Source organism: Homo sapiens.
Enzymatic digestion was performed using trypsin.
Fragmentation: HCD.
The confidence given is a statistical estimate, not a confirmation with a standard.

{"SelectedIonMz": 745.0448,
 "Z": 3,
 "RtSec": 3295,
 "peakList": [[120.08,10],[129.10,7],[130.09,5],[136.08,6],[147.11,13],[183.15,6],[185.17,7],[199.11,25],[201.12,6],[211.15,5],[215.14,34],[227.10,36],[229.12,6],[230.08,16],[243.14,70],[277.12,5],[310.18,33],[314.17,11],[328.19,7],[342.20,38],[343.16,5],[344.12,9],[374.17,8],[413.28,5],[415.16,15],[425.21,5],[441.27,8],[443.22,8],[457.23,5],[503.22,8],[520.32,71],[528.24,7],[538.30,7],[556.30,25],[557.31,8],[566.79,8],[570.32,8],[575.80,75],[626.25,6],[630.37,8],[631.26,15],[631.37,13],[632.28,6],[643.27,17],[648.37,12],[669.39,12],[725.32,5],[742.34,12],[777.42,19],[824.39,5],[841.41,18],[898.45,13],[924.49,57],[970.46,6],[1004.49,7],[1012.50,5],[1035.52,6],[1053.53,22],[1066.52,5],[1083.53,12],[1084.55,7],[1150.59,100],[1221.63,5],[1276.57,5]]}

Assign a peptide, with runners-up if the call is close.
1. IEVVDINDNAPEFEQPIYK (99%)

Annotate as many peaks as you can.
y9 at 1150.59, y9^2 at 575.80, y4 at 520.32, b2 at 243.14, y7 at 924.49, b3 at 342.20, internal PE at 227.10, a2 at 215.14, y2 at 310.18, internal PE-CO at 199.11, b5 at 556.30, y8 at 1053.53, y6 at 777.42, internal ND at 230.08, internal NDNA at 415.16, b8 at 898.45, y1 at 147.11, b6 at 669.39, y5 at 648.37, b10 at 1083.53, internal VVD at 314.17, Imm-F at 120.08, internal NDN at 344.12, internal PEFE at 503.22, b4 at 441.27, internal EVVD at 443.22, y9-H2O^2 at 566.79, internal EVV at 328.19, y1-H2O at 129.10, internal EV at 229.12, internal EV-CO at 201.12, internal PI-CO at 183.15, Imm-Y at 136.08, y8-H2O at 1035.52, a4 at 413.28, internal PI at 211.15, b9 at 1012.50, internal DIN at 343.16, y10 at 1221.63, internal EF at 277.12, y1-NH3 at 130.09

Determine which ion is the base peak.
For m/z 1150.59, the assignment is y9: the last 9 residues (PEFEQPIYK), charge 1+.

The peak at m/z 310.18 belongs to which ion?
The m/z 310.18 peak is y2, meaning the last 2 residues (YK), charge 1+.